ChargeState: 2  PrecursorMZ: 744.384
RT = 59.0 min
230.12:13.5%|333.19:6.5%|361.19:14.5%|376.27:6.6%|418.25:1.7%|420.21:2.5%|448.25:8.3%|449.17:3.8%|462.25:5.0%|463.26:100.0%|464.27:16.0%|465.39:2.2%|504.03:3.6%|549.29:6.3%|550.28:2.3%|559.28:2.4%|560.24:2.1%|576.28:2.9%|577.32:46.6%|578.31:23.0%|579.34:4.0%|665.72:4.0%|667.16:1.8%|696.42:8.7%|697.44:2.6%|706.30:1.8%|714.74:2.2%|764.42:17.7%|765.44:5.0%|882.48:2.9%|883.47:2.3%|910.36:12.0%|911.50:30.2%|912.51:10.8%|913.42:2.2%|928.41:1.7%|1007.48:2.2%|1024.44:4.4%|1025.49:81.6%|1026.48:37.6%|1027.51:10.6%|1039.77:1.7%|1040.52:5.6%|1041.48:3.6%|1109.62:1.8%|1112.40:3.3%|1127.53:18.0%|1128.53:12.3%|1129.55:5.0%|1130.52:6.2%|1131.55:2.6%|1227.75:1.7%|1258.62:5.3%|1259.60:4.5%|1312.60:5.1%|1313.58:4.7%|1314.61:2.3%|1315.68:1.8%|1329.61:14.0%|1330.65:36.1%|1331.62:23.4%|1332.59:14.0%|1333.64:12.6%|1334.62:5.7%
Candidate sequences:
* [+229.1629]-MSEFWDSK[+229.1629]: near certain, 99%
Molecular formula: C62[13C]8H104N12[15N]2O19S
Theoretical neutral mass: 1486.7532 Da
Matched intensity: 70%
Bonds covered: 7 of 7
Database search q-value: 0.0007
Labelled peaks:
ion	m/z
a1	333.19
b1	361.19
y1	376.27
a2	420.21
b2	448.25
y2	463.26
y2 13C	464.27
a3	549.29
b3-H2O	559.28
b3	577.32
y3	578.31
y3 13C	579.34
a4	696.42
b4-H2O	706.30
y4	764.42
y4 13C	765.44
a5	882.48
b5	910.36
y5	911.50
y5 13C	912.51
b6-H2O	1007.48
b6	1025.49
b6 13C	1026.48
y6	1040.52
y6 13C	1041.48
y7-H2O	1109.62
b7	1112.40
y7	1127.53
y7 13C	1128.53

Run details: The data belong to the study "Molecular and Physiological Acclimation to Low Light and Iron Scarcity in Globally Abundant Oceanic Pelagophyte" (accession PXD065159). The material is from Pelagomonas calceolata. The sample: strain: CCMP1756; material: cells; medium: Aquil synthetic seawater; mixed conditions: iron replete, deplete and resupply at high and low light, day and night, plus pooled reference; fraction: 3. Digestion: trypsin. Instrument and fragmentation method: LTQ Orbitrap Velos, CID. Low-resolution MS/MS; allow 0.5 m/z on fragment masses.